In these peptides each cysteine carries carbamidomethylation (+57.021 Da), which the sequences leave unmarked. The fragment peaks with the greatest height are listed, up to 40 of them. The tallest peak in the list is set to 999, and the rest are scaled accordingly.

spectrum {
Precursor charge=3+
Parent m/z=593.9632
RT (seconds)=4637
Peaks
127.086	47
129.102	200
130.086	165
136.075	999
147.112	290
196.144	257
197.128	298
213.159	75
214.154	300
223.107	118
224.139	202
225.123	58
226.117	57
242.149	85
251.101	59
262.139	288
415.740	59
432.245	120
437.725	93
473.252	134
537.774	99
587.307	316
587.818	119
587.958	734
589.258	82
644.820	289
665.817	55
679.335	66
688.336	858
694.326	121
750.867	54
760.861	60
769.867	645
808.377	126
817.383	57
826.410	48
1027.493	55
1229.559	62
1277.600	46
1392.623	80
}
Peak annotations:
| m/z | ion |
|---|---|
| 147.112 | y1 |
| 262.139 | y2 |
| 432.245 | y4 |
| 415.740 | y7^2 |
| 473.252 | y8^2 |
| 537.774 | y9^2 |
| 587.307 | y10^2 |
| 644.820 | y11^2 |
| 688.336 | y12^2 |
| 769.867 | y13^2 |
| 826.410 | y14^2 |
| 242.149 | b2 |
| 817.383 | b14^2 |
| 129.102 | y1-H2O |
| 130.086 | y1-NH3 |
| 679.335 | y12-H2O^2 |
| 760.861 | y13-H2O^2 |
| 224.139 | b2-H2O |
| 225.123 | b2-NH3 |
| 589.258 | b5-H2O |
| 665.817 | b11-H2O^2 |
| 694.326 | b12-H2O^2 |
| 750.867 | b13-H2O^2 |
| 808.377 | b14-H2O^2 |
| 214.154 | a2 |
| 587.958 | p-H2O^3 |
| 223.107 | internal YS-CO |
| 251.101 | internal YS |
| 136.075 | immonium Y |
Candidates:
* QLYSDVEDRIEGIDK | 99%
Chemical formula: C76H122N20O29; Calculated mass: 1778.8687 Da; Precursor error: -0.5 ppm; Matched intensity: 85%; Backbone bonds with an ion: 11 of 14; Protein: magnesium chelatase (AXG93_2210s1010, A0A176VWT1); Residues: 1565-1579; Species: Marchantia polymorpha; Observed mass: 1778.868 Da; Order not fixed by the main ion series: R9-E11, G12-I13

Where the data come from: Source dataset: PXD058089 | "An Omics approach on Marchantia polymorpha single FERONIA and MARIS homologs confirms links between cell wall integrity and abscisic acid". The material is from Marchantia polymorpha. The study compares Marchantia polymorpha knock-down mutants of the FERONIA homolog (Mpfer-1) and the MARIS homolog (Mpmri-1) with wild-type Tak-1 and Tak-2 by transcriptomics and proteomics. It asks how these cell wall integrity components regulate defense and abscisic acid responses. Proteolysis: trypsin. Precursors were fragmented using HCD; instrument: Q Exactive Plus.